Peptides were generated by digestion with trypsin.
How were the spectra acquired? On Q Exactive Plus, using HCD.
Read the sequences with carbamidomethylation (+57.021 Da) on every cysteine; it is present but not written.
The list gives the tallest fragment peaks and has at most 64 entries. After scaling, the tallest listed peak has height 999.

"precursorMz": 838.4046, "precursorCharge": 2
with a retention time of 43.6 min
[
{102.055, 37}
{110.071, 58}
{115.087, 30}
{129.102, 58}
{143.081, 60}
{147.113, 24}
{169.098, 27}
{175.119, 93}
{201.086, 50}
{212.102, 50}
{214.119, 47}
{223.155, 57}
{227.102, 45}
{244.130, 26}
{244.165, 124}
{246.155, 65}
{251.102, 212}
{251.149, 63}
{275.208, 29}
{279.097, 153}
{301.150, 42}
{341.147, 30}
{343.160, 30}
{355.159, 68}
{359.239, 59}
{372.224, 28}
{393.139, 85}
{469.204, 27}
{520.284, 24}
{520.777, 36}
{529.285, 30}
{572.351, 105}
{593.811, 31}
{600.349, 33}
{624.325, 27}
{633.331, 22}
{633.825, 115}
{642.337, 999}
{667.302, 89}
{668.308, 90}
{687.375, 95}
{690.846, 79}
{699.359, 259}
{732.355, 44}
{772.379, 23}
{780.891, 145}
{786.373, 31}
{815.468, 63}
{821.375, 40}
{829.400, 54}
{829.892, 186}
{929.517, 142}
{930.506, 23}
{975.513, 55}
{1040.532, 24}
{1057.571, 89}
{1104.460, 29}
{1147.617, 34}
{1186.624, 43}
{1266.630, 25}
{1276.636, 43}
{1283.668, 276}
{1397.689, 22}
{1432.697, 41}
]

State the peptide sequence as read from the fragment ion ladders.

The precursor has m/z 838.4046 and charge 2+, which gives a neutral mass of 1674.795 Da.

Here is the y series, read from the C-terminus and starting from water plus a proton (19.018):
y1 175.119: +156.101 = R
y2 246.155: +71.036 = A
y3 359.239: +113.084 = L/I
y5 572.351: +213.112 = perhaps G + R, or N + V (order unknown)
y6 687.375: +115.024 = D
y7 815.468: +128.093 = K
y8 929.517: +114.049 = N
y9 1057.571: +128.054 = Q
y10 1186.624: +129.053 = E
y11 1283.668: +97.044 = P
Step from the final y ion to the whole peptide (MH+): 392.13 = an unresolved gap

The b series is read from the N-terminus and starts from a proton (1.007):
b2 279.097: +278.090 = perhaps D + Y, or F + M, or M + M(+15.99) (order unknown)
b3 393.139: +114.042 = N
b(n) 1104.460: +711.321 = an unresolved gap

Partial sequence: <gap 278.090>NPEQNKD<gap 213.112>LAR. L stands for leucine or isoleucine, which have the same mass.

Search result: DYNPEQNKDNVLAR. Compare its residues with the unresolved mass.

- DY: calculated 278.090, observed 278.090
- NV: calculated 213.111, observed 213.112
Peptide mass: 1674.796 Da (calculated).

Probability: 99%
Fragment ions: immonium E (102.055); y1 (175.119); int(NP) (212.102); int(NV) (214.119); int(PE) (227.102); int(KD) (244.130); y2 (246.155); a2 (251.102); b2 (279.097); int(NPE) (341.147); int(PEQ) (355.159); y3 (359.239); b3 (393.139); int(NPEQ) (469.204); y9-18(2+) (520.284); y9-17(2+) (520.777); y9(2+) (529.285); y5 (572.351); y10(2+) (593.811); y11-18(2+) (633.331); y11-17(2+) (633.825); y11(2+) (642.337); y6 (687.375); y12-17(2+) (690.846); y12(2+) (699.359); y13-17(2+) (772.379); y13(2+) (780.891); y7 (815.468); parent-18(2+) (829.400); parent-17(2+) (829.892); y8 (929.517); y9 (1057.571); b9 (1104.460); y10 (1186.624); y11-17 (1266.630); y11 (1283.668)